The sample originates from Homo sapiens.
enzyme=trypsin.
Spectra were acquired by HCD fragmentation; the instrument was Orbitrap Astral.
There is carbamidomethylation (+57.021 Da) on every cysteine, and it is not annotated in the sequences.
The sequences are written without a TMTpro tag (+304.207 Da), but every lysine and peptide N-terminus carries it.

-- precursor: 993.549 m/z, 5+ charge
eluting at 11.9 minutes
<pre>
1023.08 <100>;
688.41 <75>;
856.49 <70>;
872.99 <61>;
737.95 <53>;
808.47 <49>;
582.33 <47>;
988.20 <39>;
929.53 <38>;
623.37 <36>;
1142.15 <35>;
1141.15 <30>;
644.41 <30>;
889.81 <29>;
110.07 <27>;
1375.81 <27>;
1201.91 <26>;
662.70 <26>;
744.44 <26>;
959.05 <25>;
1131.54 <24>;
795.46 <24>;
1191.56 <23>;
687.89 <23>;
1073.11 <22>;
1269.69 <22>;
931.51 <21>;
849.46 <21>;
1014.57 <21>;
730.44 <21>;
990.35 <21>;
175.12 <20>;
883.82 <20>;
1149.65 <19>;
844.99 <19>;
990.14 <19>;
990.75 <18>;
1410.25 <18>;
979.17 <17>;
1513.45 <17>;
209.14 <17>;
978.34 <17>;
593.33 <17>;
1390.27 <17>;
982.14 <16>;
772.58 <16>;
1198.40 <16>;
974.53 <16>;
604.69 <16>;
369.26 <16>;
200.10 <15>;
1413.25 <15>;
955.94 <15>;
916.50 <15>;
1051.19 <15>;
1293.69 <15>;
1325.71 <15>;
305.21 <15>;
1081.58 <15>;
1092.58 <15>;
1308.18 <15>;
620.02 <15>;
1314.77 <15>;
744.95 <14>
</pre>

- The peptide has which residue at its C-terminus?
  That is arginine (R).

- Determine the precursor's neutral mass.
  Neutral mass = 5 × (m/z − 1.00728) = 4962.709 Da.

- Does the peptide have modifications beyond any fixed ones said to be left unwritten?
  Negative.

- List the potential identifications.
  KLHEEEIQELQAQIQEQHVQIDVDVSKPDLTAALR
ID confidence: 99%

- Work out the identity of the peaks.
  175.12 [y1], 644.41 [y6], 856.49 [y8], 1375.81 [y10], 688.41 [y10^2+], 737.95 [y11^2+], 795.46 [y12^2+], 844.99 [y13^2+], 959.05 [y15^2+], 1023.08 [y16^2+], 1141.15 [y18^2+], 1269.69 [y20^2+], 1390.27 [y22^2+], 369.26 [b1^2+], 623.37 [b5^2+], 687.89 [b6^2+], 744.44 [b7^2+], 808.47 [b8^2+], 872.99 [b9^2+], 582.33 [b9^3+], 929.53 [b10^2+], 620.02 [b10^3+], 662.70 [b11^3+], 1149.65 [b14^2+], 1092.58 [b22^3+], 1014.57 [y16-17^2+], 990.14 [prec-17^5+], 200.10 [int. QA], 110.07 [imm(H)], 305.21 [cleaved tag], 990.35 [prec-17^5+ isotope]